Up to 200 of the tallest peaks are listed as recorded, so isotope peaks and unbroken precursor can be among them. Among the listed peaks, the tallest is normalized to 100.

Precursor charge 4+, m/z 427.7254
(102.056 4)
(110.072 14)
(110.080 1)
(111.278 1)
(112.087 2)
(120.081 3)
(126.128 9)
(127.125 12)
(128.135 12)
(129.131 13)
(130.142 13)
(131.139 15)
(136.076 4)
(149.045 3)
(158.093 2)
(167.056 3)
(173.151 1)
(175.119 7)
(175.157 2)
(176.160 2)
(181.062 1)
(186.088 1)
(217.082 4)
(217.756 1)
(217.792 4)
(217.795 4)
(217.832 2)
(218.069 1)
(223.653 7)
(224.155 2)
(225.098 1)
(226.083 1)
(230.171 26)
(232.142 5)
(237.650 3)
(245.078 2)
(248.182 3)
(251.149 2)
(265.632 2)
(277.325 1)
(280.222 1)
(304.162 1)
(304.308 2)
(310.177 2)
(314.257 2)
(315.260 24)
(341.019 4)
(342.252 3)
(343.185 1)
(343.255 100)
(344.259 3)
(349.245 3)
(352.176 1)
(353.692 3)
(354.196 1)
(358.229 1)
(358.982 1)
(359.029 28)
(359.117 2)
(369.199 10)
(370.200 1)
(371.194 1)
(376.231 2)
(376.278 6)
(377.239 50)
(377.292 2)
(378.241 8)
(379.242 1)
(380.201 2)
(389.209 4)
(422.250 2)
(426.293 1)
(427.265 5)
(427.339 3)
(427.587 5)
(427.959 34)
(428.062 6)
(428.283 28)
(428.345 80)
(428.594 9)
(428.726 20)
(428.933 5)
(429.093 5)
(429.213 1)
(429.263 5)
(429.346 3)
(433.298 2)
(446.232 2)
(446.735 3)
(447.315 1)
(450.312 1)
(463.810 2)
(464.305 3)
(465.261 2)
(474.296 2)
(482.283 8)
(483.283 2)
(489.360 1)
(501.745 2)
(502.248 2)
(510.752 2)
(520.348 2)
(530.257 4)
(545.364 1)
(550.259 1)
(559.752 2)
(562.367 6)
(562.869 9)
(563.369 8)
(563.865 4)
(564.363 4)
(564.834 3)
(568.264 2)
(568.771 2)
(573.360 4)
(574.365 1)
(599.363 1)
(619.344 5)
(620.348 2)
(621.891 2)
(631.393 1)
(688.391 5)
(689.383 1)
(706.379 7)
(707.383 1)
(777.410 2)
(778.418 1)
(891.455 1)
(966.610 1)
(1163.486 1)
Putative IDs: {"[+229.1629]-FPVDENASHLHGR": "99%"}
Mods: a TMT 6/10/11-plex tag on the N-terminus; Monoisotopic mass: 1706.8692 Da; Bond coverage: 12 of 12; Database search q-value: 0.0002; From protein: FERRY endosomal RAB5 effector complex subunit 3 (Ferry3, D4A770); Protein positions: 34-46; Observed mass: 1706.872 Da; Residues whose order the peaks leave open: none
Fragment matches:
102.056: imm(E)
110.072: imm(H)
112.087: imm(R-NH3)
120.081: imm(F)
126.128: tag reporter
127.125: tag reporter
128.135: tag reporter
129.131: tag reporter
130.142: tag reporter
131.139: tag reporter
158.093: y(1)-NH3+
175.119: y(1)+
230.171: whole tag
232.142: y(2)+
310.177: y(5)++
349.245: a(1)+
352.176: y(3)-NH3+
353.692: y(6)++
354.196: y(6)++ isotope
359.117: int. DEN
369.199: y(3)+
370.200: y(3)+ isotope
377.239: b(1)+
378.241: b(1)+ isotope
379.242: b(1)+ 2nd isotope
380.201: y(7)-H2O++
389.209: y(7)++
446.232: y(8)++
446.735: y(8)++ isotope
465.261: y(4)-NH3+
474.296: b(2)+
482.283: y(4)+
483.283: y(4)+ isotope
501.745: y(9)-H2O++
502.248: y(9)-NH3++
510.752: y(9)++
545.364: a(3)+
559.752: y(10)-NH3++
568.264: y(10)++
568.771: y(10)++ isotope
573.360: b(3)+
574.365: b(3)+ isotope
619.344: y(5)+
620.348: y(5)+ isotope
688.391: b(4)+
706.379: y(6)+
707.383: y(6)+ isotope
777.410: y(7)+
778.418: y(7)+ isotope
891.455: y(8)+

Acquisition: The sample was taken from Rattus norvegicus. Conditions of this sample: material: adenohypophysis; multiplexed conditions: negative control and GnRH (gonadorelin) treated. Digested with trypsin. MS/MS on Q Exactive HF, fragmentation by HCD.